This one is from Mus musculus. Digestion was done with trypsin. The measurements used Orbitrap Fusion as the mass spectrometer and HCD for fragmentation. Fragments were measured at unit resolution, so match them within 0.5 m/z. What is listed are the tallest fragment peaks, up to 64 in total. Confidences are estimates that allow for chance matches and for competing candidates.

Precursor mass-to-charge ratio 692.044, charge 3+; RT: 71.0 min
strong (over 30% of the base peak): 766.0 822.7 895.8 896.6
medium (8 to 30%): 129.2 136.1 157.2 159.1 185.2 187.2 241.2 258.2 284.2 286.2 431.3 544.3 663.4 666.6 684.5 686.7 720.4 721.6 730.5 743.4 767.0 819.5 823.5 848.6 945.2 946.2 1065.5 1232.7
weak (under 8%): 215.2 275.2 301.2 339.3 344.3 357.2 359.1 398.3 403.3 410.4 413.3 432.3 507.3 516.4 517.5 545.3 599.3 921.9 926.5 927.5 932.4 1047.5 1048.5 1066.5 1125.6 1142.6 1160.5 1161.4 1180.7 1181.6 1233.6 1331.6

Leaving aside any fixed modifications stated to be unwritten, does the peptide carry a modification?
None.

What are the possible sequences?
1. SPVFIAQVGQDLVSQTEKK 99%

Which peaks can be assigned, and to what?
275.2 (y2), 720.4 (y6), 819.5 (y7), 410.4 (y7²⁺), 932.4 (y8), 1047.5 (y9), 1232.7 (y11), 1331.6 (y12), 666.6 (y12²⁺), 730.5 (y13²⁺), 766.0 (y14²⁺), 822.7 (y15²⁺), 895.8 (y16²⁺), 663.4 (y18³⁺), 185.2 (b2), 284.2 (b3), 431.3 (b4), 544.3 (b5), 743.4 (b7), 1142.6 (b11), 258.2 (y2-NH3), 413.3 (b4-H2O), 1125.6 (b11-NH3), 157.2 (a2), 403.3 (a4), 129.2 (y1-H2O or y2-H2O²⁺), 432.3 (b4 13C), 545.3 (b5 13C), 1048.5 (y9 13C), 1233.6 (y11 13C)

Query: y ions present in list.
y2, y6, y7, y8, y9, y11, y12, y13, y14, y15, y16 and y18.